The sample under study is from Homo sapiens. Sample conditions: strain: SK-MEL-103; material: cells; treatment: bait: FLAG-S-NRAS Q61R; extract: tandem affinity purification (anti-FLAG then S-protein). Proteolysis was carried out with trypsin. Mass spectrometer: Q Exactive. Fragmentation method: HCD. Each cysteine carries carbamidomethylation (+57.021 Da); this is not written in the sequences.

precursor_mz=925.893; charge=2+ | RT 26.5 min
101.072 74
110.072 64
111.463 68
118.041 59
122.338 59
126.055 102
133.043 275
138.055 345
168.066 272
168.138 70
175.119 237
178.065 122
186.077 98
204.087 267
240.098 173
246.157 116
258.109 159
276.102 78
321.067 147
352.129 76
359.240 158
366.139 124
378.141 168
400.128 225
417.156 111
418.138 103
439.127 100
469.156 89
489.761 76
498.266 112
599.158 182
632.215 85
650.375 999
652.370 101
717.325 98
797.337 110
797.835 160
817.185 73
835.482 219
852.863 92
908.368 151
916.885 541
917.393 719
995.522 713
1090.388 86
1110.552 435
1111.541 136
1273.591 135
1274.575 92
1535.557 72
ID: EQCCYN[Deamidated]CGKPGHLAR [99%]
PTMs: deamidation on N6 | Formula: C74H115N25O25S3 | Bond coverage: 9 of 14 | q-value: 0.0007 | Protein's organism: Homo sapiens
Interpreted peaks: 175.119: y1, 246.157: y2, 359.240: y3, 650.375: y6, 835.482: y8, 995.522: y9, 498.266: y9 2+, 1110.552: y10, 717.325: y12 2+, 797.337: y13 2+, 258.109: b2, 418.138: b3, 852.863: y14-NH3 2+, 240.098: b2-H2O, 400.128: b3-H2O, 916.885: parent-H2O 2+, 321.067: internal CC, 439.127: internal CYN[Deamidated], 599.158: internal CCYN[Deamidated], 101.072: immonium Q, 110.072: immonium H, 133.043: immonium C(cam), 797.835: y13 2+ isotope, 917.393: parent-H2O 2+ isotope